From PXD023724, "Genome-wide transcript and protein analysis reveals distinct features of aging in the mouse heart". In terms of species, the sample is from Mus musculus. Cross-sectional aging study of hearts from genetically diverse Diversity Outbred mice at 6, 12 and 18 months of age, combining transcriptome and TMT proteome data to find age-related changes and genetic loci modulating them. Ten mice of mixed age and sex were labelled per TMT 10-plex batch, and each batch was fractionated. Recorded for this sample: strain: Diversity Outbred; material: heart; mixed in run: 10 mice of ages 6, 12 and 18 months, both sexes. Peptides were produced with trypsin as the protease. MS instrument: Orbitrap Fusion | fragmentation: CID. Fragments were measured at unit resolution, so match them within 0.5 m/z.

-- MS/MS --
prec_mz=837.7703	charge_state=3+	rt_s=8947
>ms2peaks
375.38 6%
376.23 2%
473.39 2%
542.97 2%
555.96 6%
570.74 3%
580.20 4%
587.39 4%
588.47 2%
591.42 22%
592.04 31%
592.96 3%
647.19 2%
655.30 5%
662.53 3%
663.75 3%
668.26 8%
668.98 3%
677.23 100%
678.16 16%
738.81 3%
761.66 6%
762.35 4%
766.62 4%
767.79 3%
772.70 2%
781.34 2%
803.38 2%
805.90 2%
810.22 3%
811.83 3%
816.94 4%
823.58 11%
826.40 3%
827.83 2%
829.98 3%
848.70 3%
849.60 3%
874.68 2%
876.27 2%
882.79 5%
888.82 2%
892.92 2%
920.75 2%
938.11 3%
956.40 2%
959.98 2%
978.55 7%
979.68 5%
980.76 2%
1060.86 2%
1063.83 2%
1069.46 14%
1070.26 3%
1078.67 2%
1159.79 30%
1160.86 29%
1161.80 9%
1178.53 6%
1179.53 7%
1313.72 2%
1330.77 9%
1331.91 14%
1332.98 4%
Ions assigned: nothing assigned
Match: unassigned
Neutral mass: 2510.289 Da